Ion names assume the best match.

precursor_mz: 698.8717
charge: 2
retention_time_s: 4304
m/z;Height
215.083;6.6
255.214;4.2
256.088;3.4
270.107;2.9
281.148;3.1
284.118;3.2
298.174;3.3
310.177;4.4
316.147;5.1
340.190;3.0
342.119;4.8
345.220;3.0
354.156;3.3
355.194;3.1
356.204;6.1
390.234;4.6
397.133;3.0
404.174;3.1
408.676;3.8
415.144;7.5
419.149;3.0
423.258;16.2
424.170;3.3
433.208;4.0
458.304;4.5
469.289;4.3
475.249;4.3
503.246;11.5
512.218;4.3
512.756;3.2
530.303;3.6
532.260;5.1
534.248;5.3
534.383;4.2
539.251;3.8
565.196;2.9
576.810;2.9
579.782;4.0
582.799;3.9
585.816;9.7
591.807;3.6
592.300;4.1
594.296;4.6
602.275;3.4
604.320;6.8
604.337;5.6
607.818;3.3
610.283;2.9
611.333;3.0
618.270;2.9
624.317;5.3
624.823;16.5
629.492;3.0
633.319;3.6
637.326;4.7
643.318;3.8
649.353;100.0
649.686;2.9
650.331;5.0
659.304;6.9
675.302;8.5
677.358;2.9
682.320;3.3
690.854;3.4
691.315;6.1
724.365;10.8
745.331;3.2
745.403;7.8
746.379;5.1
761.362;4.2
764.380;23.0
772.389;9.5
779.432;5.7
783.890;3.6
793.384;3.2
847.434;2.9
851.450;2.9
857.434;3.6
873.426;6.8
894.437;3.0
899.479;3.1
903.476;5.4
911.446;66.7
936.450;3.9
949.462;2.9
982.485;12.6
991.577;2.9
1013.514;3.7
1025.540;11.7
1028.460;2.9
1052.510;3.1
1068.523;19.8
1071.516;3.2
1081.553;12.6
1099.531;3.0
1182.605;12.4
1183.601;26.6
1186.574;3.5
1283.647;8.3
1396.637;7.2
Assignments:
298.174,b(3)-H2O
310.177,y(2)
355.194,b(4)-H2O
423.258,y(3)
433.208,internal GLFD
503.246,internal PELY
582.799,y(10)-H2O 2+
591.807,y(10) 2+
633.319,y(11)-H2O 2+
649.353,y(5)
764.380,y(6)
911.446,y(7)
1081.553,y(9)
1182.605,y(10)
1283.647,y(11)
Proposed peptide: ITTGLFDPELYK
Confidence: 99%
Molecular formula: C66H101N13O20; Theoretical neutral mass: 1395.7286 Da; Mass error: +0.2 ppm; Matched intensity: 39%; Bond coverage: 8 of 11; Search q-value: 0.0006; Source protein: Proliferation-associated protein 2G4-like (LOC113068945, A0A6P6MNQ2); Position in protein: 333-344; Order taken from the database: G4-L5, P8-E9, Y11-K12

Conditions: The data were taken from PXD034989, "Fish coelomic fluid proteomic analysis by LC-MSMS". Protein cleavage by trypsin. Acquisition instrument: timsTOF Pro.